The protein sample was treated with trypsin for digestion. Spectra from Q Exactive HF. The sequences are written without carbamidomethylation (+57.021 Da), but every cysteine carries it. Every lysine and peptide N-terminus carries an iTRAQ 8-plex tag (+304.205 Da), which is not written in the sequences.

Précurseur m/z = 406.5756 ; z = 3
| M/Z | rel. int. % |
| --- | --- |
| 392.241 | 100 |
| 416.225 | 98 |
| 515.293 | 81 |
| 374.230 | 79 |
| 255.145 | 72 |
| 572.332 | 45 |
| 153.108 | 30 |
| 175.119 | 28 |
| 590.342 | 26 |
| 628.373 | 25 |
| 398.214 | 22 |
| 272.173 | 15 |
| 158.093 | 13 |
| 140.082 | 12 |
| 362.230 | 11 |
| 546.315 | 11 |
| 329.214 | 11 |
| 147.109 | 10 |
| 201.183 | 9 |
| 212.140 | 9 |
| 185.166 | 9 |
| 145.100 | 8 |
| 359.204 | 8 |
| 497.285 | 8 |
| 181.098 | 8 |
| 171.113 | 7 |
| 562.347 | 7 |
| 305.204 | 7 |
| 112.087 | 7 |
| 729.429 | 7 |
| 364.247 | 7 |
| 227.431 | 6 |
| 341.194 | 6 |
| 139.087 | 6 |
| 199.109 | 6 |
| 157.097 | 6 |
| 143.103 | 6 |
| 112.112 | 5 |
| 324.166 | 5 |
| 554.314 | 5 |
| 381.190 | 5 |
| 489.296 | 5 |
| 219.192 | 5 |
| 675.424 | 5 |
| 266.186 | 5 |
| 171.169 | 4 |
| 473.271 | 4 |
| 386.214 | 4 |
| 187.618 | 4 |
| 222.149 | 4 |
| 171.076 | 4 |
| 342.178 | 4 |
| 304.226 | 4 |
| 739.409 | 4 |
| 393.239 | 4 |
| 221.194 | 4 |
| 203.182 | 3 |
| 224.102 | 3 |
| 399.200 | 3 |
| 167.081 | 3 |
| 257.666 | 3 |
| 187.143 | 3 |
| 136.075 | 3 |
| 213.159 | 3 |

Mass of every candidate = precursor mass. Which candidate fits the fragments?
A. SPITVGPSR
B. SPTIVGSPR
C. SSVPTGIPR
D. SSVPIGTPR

Answer: B, SPTIVGSPR. Ion types: b and y; matched: 7 for A, 10 for B, 3 for C and 3 for D.

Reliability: 0.99
Peak identities: Imm-R-NH3 at 112.087, internal VG at 157.097, y_1-NH3+ at 158.093, internal PT-CO at 171.113, y_1+ at 175.119, internal PT-H2O at 181.098, internal IV-CO at 185.166, internal PT at 199.109, internal IV at 213.159, y_2-NH3+ at 255.145, y_2+ at 272.173, y_3-H2O+ at 341.194, y_3-NH3+ at 342.178, y_3+ at 359.204, a_1+ at 364.247, b_1+ at 392.241, y_4-H2O+ at 398.214, y_4-NH3+ at 399.200, y_4+ at 416.225, b_2+ at 489.296, y_5-H2O+ at 497.285, y_5+ at 515.293, a_3+ at 562.347, b_3-H2O+ at 572.332, b_3+ at 590.342, y_6+ at 628.373, y_7+ at 729.429